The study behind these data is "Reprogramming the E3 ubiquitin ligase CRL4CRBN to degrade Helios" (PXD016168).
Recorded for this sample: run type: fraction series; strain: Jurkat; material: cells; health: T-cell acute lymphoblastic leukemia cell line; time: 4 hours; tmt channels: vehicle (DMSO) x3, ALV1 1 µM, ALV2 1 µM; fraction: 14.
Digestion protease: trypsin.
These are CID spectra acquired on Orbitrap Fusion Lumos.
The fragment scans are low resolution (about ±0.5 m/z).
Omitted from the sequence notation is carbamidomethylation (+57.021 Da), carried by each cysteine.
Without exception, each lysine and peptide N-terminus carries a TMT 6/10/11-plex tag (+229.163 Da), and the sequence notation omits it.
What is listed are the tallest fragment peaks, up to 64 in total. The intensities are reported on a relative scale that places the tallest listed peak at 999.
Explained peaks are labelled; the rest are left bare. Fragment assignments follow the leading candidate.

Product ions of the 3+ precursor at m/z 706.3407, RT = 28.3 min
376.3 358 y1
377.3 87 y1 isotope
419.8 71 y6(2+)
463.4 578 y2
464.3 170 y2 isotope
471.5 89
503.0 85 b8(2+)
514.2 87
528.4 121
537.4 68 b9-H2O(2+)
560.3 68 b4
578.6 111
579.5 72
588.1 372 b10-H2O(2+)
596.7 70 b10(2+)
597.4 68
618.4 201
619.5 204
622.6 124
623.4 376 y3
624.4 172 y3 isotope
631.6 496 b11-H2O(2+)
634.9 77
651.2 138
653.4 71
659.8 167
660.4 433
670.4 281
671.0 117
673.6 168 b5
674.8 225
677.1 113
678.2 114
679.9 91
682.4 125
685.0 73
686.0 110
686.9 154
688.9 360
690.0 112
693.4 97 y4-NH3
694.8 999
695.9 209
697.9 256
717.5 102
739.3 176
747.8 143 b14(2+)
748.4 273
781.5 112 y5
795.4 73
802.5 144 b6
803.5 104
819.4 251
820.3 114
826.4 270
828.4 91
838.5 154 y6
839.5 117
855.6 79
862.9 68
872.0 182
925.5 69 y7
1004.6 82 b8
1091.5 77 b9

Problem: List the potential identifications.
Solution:
- DGSALEDSSTSGASCSK	0.99

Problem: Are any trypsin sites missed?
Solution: Count: 0.

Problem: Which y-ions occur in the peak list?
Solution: y1, y2, y3, y5, y6 and y7.

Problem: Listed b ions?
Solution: b4, b5, b6, b8, b9, b10 and b14.

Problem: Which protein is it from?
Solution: Fanconi anemia group M protein (FANCM, Q8IYD8), residues 1781 to 1797.